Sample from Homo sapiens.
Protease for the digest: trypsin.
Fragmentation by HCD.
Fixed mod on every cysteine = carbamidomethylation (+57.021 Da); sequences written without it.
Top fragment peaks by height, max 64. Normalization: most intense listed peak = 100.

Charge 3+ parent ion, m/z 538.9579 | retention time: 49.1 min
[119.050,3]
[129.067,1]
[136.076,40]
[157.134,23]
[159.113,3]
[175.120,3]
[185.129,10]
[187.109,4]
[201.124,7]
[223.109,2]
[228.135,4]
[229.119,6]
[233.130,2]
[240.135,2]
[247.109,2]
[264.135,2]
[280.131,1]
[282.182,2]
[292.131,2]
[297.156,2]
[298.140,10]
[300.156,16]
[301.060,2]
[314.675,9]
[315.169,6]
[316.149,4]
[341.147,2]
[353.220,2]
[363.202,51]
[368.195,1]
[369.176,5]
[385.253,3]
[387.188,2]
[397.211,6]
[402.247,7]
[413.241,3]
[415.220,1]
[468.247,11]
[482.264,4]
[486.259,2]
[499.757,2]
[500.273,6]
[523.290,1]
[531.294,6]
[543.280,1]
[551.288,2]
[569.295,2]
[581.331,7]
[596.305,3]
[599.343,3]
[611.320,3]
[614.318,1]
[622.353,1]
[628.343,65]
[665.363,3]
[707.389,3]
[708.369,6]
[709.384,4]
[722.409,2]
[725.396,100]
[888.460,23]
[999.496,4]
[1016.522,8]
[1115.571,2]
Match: ALDLSVQYPPENLR
Estimated confidence: 99%
Mods: none
Precursor mass error: +6.5 ppm
Matched intensity: 88%
Precursor neutral mass: 1613.852 Da
Residues the ladder does not order: A1-L2, N12-L13
Peak identities:
y_1: 175.120
y_3: 402.247
y_4: 531.294
y_5: 628.343
y_5(2+): 314.675
y_6: 725.396
y_6(2+): 363.202
y_7: 888.460
y_8: 1016.522
b_2: 185.129
b_3: 300.156
b_4: 413.241
b_5: 500.273
b_6: 599.343
y_5-NH3: 611.320
y_6-H2O: 707.389
y_6-NH3: 708.369
y_8-NH3: 999.496
y_8-H2O(2+): 499.757
b_5-H2O: 482.264
b_6-H2O: 581.331
b_7-H2O: 709.384
a_2: 157.134
internal-SV-CO: 159.113
internal-SV: 187.109
internal-LS: 201.124
internal-VQ: 228.135
internal-LD: 229.119
internal-QY-CO: 264.135
internal-QY: 292.131
internal-SVQ-H2O: 297.156
internal-DLS-H2O: 298.140
internal-SVQ: 315.169
internal-DLS: 316.149
internal-PEN: 341.147
internal-DLSV: 415.220
internal-PPENL: 551.288
immonium Y: 136.076